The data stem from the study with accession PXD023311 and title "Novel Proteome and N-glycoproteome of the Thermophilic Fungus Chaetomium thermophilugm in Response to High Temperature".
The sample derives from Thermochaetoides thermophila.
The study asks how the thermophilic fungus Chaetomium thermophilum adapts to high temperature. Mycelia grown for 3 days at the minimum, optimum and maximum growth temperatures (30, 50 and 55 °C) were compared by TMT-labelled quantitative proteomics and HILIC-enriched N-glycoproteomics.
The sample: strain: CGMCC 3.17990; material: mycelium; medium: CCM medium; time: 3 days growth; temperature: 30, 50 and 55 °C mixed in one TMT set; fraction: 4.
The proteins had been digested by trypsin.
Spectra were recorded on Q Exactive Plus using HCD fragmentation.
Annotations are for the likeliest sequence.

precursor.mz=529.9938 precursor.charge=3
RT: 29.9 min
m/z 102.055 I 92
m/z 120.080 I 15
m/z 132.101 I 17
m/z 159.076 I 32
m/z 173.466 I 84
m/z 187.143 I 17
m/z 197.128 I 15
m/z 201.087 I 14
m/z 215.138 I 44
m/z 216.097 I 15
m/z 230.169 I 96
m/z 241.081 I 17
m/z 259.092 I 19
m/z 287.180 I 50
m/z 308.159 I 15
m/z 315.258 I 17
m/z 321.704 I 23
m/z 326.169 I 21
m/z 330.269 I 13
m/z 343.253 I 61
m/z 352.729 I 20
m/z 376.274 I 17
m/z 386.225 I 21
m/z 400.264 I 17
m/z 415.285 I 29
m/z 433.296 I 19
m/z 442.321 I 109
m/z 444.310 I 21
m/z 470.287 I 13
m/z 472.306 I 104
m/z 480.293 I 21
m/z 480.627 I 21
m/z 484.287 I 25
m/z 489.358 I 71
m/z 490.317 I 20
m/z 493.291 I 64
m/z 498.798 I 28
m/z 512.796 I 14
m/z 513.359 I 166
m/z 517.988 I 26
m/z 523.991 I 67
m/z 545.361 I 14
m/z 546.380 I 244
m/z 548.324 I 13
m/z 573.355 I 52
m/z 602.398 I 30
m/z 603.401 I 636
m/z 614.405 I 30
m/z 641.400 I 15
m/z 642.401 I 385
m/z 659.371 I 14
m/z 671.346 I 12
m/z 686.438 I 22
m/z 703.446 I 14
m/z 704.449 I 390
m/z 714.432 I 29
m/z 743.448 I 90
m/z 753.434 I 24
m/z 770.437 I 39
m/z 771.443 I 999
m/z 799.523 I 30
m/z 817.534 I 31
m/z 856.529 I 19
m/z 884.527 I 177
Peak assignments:
m/z 102.055: imm E
m/z 132.101: y1
m/z 159.076: int. TG
m/z 187.143: int. LT-CO
m/z 197.128: int. LT-H2O
m/z 201.087: int. AE
m/z 215.138: int. LT
m/z 216.097: int. TGG
m/z 230.169: cleaved tag
m/z 241.081: int. EE-H2O
m/z 259.092: int. EE
m/z 315.258: a1
m/z 343.253: b1
m/z 352.729: y5 2+
m/z 400.264: y6-H2O 2+
m/z 415.285: int. GK[+229.1629]
m/z 442.321: b2
m/z 472.306: int. GGK[+229.1629]
m/z 489.358: y2
m/z 513.359: b3
m/z 523.991: prec-H2O 3+
m/z 546.380: y3
m/z 573.355: int. TGGK[+229.1629]
m/z 603.401: y4
m/z 614.405: a4
m/z 642.401: b4
m/z 686.438: y5-H2O
m/z 704.449: y5
m/z 743.448: a5
m/z 753.434: b5-H2O
m/z 771.443: b5
m/z 799.523: y6-H2O
m/z 817.534: y6
m/z 856.529: a6
m/z 884.527: b6
Candidates, best first:
1. [+229.1629]-IVAEELTGGK[+229.1629]L [confident]
PTMs: a TMT 6/10/11-plex tag on the N-terminus and a TMT 6/10/11-plex tag on K10 | Formula: C66[13C]8H128N14[15N]2O21 | Calculated mass: 1586.9649 Da | Backbone bonds with an ion: 10 of 10 | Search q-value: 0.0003 | From protein: Uncharacterized protein (CTHT_0055110, G0SBX2) | Residues: 324-334 | Precursor neutral mass: 1586.960 Da